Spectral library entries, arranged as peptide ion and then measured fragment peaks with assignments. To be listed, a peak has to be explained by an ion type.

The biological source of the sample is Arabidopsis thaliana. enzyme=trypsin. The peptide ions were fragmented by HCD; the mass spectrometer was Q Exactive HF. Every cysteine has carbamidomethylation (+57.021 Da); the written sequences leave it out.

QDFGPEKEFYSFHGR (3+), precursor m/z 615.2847
101.071 -> 15 <a1>
102.055 -> 13 <imm E>
110.072 -> 18 <imm H>
120.081 -> 100 <imm F>
136.076 -> 54 <imm Y>
155.082 -> 13 <GP internal>
175.119 -> 13 <y1>
185.103 -> 16 <y3 2+>
216.098 -> 6 <a2>
226.083 -> 20 <b2-H2O>
227.066 -> 19 <b2-NH3>
227.103 -> 11 <PE internal>
232.141 -> 24 <y2>
244.093 -> 39 <b2>
284.123 -> 7 <GPE internal>
302.153 -> 17 <y5 2+>
369.199 -> 46 <y3>
373.151 -> 6 <b3-H2O>
374.133 -> 6 <b3-NH3>
383.684 -> 12 <y6 2+>
391.161 -> 13 <b3>
430.171 -> 6 <b4-H2O>
457.215 -> 16 <y7 2+>
484.237 -> 5 <PEKE internal>
512.734 -> 7 <y8-H2O 2+>
516.271 -> 34 <y4>
534.256 -> 12 <y13 3+>
585.787 -> 6 <y9 2+>
603.301 -> 96 <y5>
609.281 -> 41 <precursor-H2O 3+>
609.614 -> 60 <precursor-NH3 3+>
656.268 -> 20 <b6-H2O>
698.835 -> 16 <y11 2+>
727.346 -> 29 <y12 2+>
766.361 -> 50 <y6>
800.884 -> 34 <y13 2+>
913.428 -> 29 <y7>
1042.480 -> 20 <y8>
1061.456 -> 16 <b9-NH3>
Assignment confidence: secure

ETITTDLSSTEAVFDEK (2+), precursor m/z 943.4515
129.102 -> 13 <y1-H2O>
130.087 -> 8 <y1-NH3>
147.113 -> 10 <y1>
187.144 -> 29 <TI-CO internal>
203.103 -> 10 <a2>
213.087 -> 77 <b2-H2O>
215.139 -> 36 <TI internal>
229.117 -> 6 <DL internal>
231.097 -> 42 <b2>
258.146 -> 8 <y2-H2O>
276.155 -> 29 <y2>
300.120 -> 7 <TTD-H2O internal>
318.130 -> 27 <TTD internal>
326.172 -> 65 <b3-H2O>
344.181 -> 26 <b3>
391.182 -> 27 <y3>
427.218 -> 51 <b4-H2O>
431.215 -> 11 <ITTD internal>
445.229 -> 16 <b4>
528.264 -> 11 <b5-H2O>
538.250 -> 92 <y4>
637.319 -> 30 <y5>
643.298 -> 25 <b6-H2O>
708.357 -> 15 <y6>
756.379 -> 10 <b7-H2O>
837.396 -> 8 <y7>
938.440 -> 28 <y8>
1025.476 -> 55 <y9>
1112.512 -> 100 <y10>
1225.597 -> 30 <y11>
1340.612 -> 45 <y12>
1441.656 -> 53 <y13>
1542.721 -> 40 <y14>
Assignment confidence: secure

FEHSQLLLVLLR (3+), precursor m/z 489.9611
110.070 -> 10 <imm H>
120.081 -> 20 <imm F>
175.118 -> 19 <y1>
401.286 -> 61 <y3>
500.356 -> 76 <y4>
613.440 -> 100 <y5>
629.263 -> 23 <b5>
742.351 -> 55 <b6>
855.439 -> 20 <b7>
Assignment confidence: secure